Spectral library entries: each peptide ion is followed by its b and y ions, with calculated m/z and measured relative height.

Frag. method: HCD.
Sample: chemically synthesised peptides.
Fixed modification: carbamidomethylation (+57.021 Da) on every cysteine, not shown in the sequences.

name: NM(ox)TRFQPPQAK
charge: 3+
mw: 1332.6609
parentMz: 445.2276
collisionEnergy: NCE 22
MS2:
(147.11; 3) [y1],
(218.15; 2) [y2],
(260.12; 3) [b4++],
(262.09; 18) [b2],
(270.66; 22) [y5++],
(333.66; 3) [b5++],
(397.68; 19) [b6++],
(443.26; 24) [y4],
(446.21; 2) [b7++],
(486.27; 11) [y8++],
(536.80; 100) [y9++],
(540.31; 92) [y5],
(558.77; 2) [b9++],
(594.28; 2) [b10++],
(610.32; 26) [y10++],
(666.30; 3) [b5],
(794.36; 5) [b6],
(815.44; 2) [y7]

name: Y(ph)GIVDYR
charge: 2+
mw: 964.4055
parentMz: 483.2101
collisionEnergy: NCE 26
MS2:
(175.12; 7) [y1],
(301.06; 19) [b2],
(333.18; 4) [y5++],
(338.18; 65) [y2],
(414.14; 34) [b3],
(453.21; 77) [y3],
(513.21; 4) [b4],
(552.28; 100) [y4],
(665.36; 17) [y5],
(722.38; 24) [y6]

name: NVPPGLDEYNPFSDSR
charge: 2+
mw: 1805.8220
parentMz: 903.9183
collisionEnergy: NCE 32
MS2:
(175.12; 2) [y1],
(214.12; 5) [b2],
(262.15; 21) [y2],
(311.17; 2) [b3],
(464.21; 1) [y4],
(708.33; 11) [y6],
(748.84; 17) [y13++],
(797.36; 100) [y14++],
(822.37; 5) [y7],
(985.44; 4) [y8],
(1114.48; 5) [y9],
(1229.51; 5) [y10],
(1342.59; 1) [y11],
(1399.61; 4) [y12],
(1496.67; 7) [y13],
(1593.72; 4) [y14]

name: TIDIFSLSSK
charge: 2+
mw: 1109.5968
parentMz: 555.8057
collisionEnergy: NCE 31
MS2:
(147.11; 2) [y1],
(215.14; 23) [b2],
(234.14; 4) [y2],
(321.18; 14) [y3],
(330.17; 22) [b3],
(434.26; 6) [y4],
(443.25; 1) [b4],
(521.29; 14) [y5],
(668.36; 32) [y6],
(781.45; 15) [y7],
(896.47; 100) [y8],
(1009.56; 2) [y9]

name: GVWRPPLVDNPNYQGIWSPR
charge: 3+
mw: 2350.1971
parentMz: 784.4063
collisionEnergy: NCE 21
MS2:
(272.17; 29) [y2],
(359.20; 43) [y3],
(545.28; 57) [y4],
(567.81; 14) [b10++],
(609.31; 100) [y10++],
(715.39; 43) [y6],
(754.89; 43) [b13++],
(843.45; 29) [y7],
(903.97; 14) [b16++],
(1006.51; 29) [y8],
(1040.52; 14) [b18++],
(1134.61; 43) [b10],
(1217.61; 14) [y10]

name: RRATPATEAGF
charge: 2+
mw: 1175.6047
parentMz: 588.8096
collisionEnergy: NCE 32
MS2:
(166.09; 27) [y1],
(223.11; 28) [y2],
(294.14; 8) [y3],
(327.20; 5) [b6++],
(377.72; 8) [b7++],
(384.25; 2) [b3],
(423.19; 1) [y4],
(442.24; 100) [b8++],
(477.76; 42) [b9++],
(506.27; 42) [b10++],
(524.24; 2) [y5],
(653.38; 4) [b6],
(692.33; 11) [y7],
(793.37; 2) [y8],
(883.47; 6) [b8],
(954.51; 4) [b9],
(1011.53; 2) [b10],
(1020.51; 2) [y10]

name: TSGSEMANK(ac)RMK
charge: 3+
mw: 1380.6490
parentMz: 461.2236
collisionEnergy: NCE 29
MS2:
(147.11; 17) [y1],
(189.09; 19) [b2],
(278.15; 3) [y2],
(359.71; 3) [y5++],
(395.22; 8) [y6++],
(434.25; 6) [y3],
(460.74; 35) [y7++],
(525.27; 15) [y8++],
(568.78; 26) [y9++],
(597.29; 100) [y10++],
(604.36; 7) [y4],
(640.81; 68) [y11++],
(718.40; 16) [y5],
(789.44; 25) [y6],
(920.48; 14) [y7],
(1049.52; 3) [y8]

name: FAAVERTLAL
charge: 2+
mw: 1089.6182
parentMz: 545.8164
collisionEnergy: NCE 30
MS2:
(132.10; 18) [y1],
(203.14; 21) [y2],
(219.11; 71) [b2],
(290.15; 30) [b3],
(388.21; 4) [b7++],
(389.22; 3) [b4],
(401.25; 2) [y7++],
(444.75; 3) [b8++],
(480.27; 1) [b9++],
(573.37; 8) [y5],
(674.36; 3) [b6],
(702.41; 38) [y6],
(775.41; 6) [b7],
(801.48; 37) [y7],
(872.52; 100) [y8],
(888.49; 18) [b8],
(943.56; 23) [y9],
(959.53; 12) [b9]

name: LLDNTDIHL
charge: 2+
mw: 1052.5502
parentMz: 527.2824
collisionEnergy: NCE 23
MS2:
(132.10; 4) [y1],
(227.18; 36) [b2],
(269.16; 7) [y2],
(342.20; 7) [b3],
(382.24; 5) [y3],
(456.25; 2) [b4],
(461.74; 5) [b8++],
(470.74; 11) [y8++],
(497.27; 6) [y4],
(598.32; 5) [y5],
(672.32; 3) [b6],
(712.36; 14) [y6],
(827.39; 100) [y7],
(940.47; 17) [y8]

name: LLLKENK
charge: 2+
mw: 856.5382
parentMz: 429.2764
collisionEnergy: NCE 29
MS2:
(147.11; 9) [y1],
(227.18; 38) [b2],
(261.16; 21) [y2],
(316.19; 16) [y5++],
(372.73; 27) [y6++],
(390.20; 17) [y3],
(518.29; 33) [y4],
(597.40; 5) [b5],
(631.38; 100) [y5],
(711.44; 1) [b6],
(744.46; 31) [y6]

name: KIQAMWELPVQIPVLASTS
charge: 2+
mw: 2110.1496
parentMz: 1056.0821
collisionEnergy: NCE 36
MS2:
(104.05; 1) [imm M],
(207.10; 16) [y2],
(242.19; 3) [b2],
(294.13; 12) [y3],
(365.17; 4) [y4],
(370.24; 11) [b3],
(441.28; 14) [b4],
(478.25; 19) [y5],
(549.29; 19) [b9++],
(572.32; 26) [b5],
(598.83; 7) [b10++],
(662.86; 18) [b11++],
(674.37; 84) [y7],
(719.40; 15) [b12++],
(758.40; 18) [b6],
(767.93; 4) [b13++],
(787.46; 7) [y8],
(887.44; 33) [b7],
(1000.53; 100) [b8],
(1097.58; 4) [b9],
(1111.64; 5) [y11],
(1196.65; 18) [b10],
(1324.71; 21) [b11],
(1437.79; 14) [b12]

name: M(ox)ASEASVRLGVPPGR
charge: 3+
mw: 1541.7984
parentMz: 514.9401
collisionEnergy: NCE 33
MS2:
(175.12; 13) [y1],
(213.63; 8) [y4++],
(219.08; 17) [b2],
(232.14; 1) [y2],
(306.11; 3) [b3],
(329.19; 5) [y3],
(426.25; 22) [y4],
(475.80; 4) [y9++],
(519.31; 21) [y10++],
(525.31; 1) [y5],
(554.83; 42) [y11++],
(582.34; 4) [y6],
(619.35; 35) [y12++],
(662.87; 100) [y13++],
(695.42; 5) [y7],
(698.39; 38) [y14++]

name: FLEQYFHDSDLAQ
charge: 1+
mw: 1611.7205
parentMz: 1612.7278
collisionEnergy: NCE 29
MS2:
(261.16; 3) [b2],
(390.20; 3) [b3],
(518.26; 6) [b4],
(681.32; 12) [b5],
(785.34; 73) [y7],
(828.39; 12) [b6],
(932.41; 27) [y8],
(965.45; 38) [b7],
(1080.48; 59) [b8],
(1095.47; 15) [y9],
(1167.51; 18) [b9],
(1223.53; 9) [y10],
(1282.54; 85) [b10],
(1352.58; 10) [y11],
(1395.62; 80) [b11],
(1465.66; 4) [y12],
(1466.66; 100) [b12]